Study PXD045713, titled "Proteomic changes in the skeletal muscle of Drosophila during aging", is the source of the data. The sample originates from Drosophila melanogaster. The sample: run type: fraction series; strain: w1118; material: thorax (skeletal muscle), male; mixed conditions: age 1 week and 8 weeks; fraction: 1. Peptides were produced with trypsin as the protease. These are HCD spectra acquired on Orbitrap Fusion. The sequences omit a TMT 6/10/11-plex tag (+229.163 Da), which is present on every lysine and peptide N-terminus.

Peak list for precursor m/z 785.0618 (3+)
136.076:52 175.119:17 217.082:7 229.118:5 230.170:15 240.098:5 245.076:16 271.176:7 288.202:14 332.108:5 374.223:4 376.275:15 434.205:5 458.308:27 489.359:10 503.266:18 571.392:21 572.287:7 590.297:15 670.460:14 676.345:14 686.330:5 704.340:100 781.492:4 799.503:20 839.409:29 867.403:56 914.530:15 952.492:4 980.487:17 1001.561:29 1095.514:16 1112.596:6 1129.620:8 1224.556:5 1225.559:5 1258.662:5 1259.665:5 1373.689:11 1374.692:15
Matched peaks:
y1 +R 175.119
y2 +L 288.202
y4 +GI 458.308
y5 +I 571.392
y6 +V 670.460
y7 +E 799.503
y8 +D 914.530
y9 +S 1001.561
y10 +Q 1129.620
y11 +E 1258.662
y12 +D 1373.689
b2 +GS 374.223
b3 +E 503.266
b4 +S 590.297
b5 +N 704.340
b6 +Y 867.403
b7 +I 980.487
b8 +D 1095.514
b9 +E 1224.556
y2-NH3 271.176
y7-H2O 781.492
y10-NH3 1112.596
b4-H2O 572.287
b5-H2O 686.330
a5 676.345
a6 839.409
a7 952.492
internal SE 217.082
internal ID 229.118
internal DE 245.076
internal SDE 332.108
imm(Y) 136.076
cleaved tag 230.170
b9 M+1 1225.559
y11 M+1 1259.665
y12 M+1 1374.692
Candidate peptides:
1) GSESNYIDEQSDEVIGILR [high]
Formula: C97[13C]4H162N25[15N]O38 | Calculated monoisotopic mass: 2352.1648 Da | Bond coverage: 16 of 18 | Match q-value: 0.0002 | Measured neutral mass: 2352.164 Da